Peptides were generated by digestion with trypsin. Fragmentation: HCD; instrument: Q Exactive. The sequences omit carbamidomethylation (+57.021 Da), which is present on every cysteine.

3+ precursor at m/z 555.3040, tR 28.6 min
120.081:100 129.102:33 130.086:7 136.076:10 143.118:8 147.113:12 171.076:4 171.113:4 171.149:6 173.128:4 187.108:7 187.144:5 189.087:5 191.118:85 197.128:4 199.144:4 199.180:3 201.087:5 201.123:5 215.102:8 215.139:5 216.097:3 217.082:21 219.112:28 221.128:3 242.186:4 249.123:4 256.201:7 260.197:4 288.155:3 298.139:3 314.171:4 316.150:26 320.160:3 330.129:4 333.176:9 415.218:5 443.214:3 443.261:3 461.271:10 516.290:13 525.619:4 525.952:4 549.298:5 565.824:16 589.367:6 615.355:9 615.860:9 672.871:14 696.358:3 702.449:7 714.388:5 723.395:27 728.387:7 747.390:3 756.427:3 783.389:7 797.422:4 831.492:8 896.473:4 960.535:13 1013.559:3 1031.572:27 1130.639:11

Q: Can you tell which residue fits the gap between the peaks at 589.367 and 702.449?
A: Spacing 113.082 -> leucine or isoleucine (L/I), residue mass 113.084.

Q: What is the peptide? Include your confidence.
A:
1. AFTDVVAEELKKGEK | high, 99%

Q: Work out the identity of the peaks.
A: 120.08: imm F; 129.10: y1-H2O; 130.09: y1-NH3; 143.12: internal VA-CO; 147.11: y1; 171.11: internal VA; 171.15: internal VV-CO; 187.11: internal DV-CO; 189.09: internal TD-CO; 191.12: a2; 199.14: internal VV; 201.09: internal AE; 215.10: internal DV; 217.08: internal TD; 219.11: b2; 221.13: internal FT-CO; 242.19: internal LK; 249.12: internal FT; 314.17: internal DVV; 316.15: y3-NH3; 320.16: b3; 330.13: internal AEE; 333.18: y3; 415.22: internal TDVV; 443.21: internal AEEL; 443.26: y4-H2O; 461.27: y4; 516.29: y9++; 549.30: precursor-H2O+++; 565.82: y10++; 589.37: y5; 615.36: y11++; 615.86: y11++ isotope; 672.87: y12++; 702.45: y6; 714.39: y13-H2O++; 723.40: y13++; 831.49: y7; 960.54: y8; 1013.56: y9-H2O; 1031.57: y9; 1130.64: y10

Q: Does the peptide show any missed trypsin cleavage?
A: Number missed: 2, directly after K11 and K12.